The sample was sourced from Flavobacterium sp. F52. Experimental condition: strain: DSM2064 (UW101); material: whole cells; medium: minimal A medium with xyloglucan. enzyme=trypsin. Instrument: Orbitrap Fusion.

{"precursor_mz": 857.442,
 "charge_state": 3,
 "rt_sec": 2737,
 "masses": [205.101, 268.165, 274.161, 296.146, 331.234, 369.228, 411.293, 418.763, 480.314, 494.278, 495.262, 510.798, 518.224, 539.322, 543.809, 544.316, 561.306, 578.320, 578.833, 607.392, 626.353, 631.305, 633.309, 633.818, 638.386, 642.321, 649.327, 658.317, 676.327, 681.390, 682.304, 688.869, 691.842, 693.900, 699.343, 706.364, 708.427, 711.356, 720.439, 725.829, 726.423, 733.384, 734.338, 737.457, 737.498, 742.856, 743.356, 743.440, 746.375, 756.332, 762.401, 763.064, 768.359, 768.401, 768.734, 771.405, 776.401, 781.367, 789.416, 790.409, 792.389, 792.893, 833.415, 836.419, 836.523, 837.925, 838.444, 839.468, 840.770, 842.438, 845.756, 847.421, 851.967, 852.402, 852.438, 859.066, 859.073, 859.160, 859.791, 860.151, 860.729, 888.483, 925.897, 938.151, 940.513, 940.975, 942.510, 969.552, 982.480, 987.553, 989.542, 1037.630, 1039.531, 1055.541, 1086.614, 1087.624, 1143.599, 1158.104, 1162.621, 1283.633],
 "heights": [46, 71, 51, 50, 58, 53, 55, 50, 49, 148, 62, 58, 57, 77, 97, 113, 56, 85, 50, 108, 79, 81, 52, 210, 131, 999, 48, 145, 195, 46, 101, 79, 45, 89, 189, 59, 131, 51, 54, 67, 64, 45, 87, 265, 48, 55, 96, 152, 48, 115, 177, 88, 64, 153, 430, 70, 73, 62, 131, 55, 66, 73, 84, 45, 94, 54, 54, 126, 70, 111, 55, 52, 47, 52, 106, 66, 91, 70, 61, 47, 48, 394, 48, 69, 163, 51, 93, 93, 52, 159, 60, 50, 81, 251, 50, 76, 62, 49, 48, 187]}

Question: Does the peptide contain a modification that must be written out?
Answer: None to report.

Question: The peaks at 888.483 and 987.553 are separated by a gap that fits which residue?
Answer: Delta = 99.070; match: valine (V) (residue mass 99.068).

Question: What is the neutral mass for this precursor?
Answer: The expression (m/z − 1.00728) × 3 evaluates to 2569.304 Da.

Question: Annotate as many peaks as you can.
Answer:
331.234 y3 +ALK
708.427 y6 +TYL
839.468 y7 +M
940.513 y8 +T
1055.541 y9 +D
1283.633 y11 +PM
642.321 y11 2+
699.343 y12 2+ +N
742.856 y13 2+ +S
792.389 y14 2+ +V
676.327 b6
789.416 b7 +I
888.483 b8 +V
987.553 b9 +V
1086.614 b10 +V
633.309 y11-H2O 2+
734.338 y13-NH3 2+
833.415 y15-NH3 2+
658.317 b6-H2O
771.405 b7-H2O
411.293 int IVVV
638.386 int PNTIIV
743.356 y13 2+ isotope
792.893 y14 2+ isotope

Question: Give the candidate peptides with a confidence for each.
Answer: YSPNTIIVVVSNPMDTMTYLALK (near certain)

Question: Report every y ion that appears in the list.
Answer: y3, y6, y7, y8, y9, y11, y12, y13 and y14.

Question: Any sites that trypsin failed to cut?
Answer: No site was missed.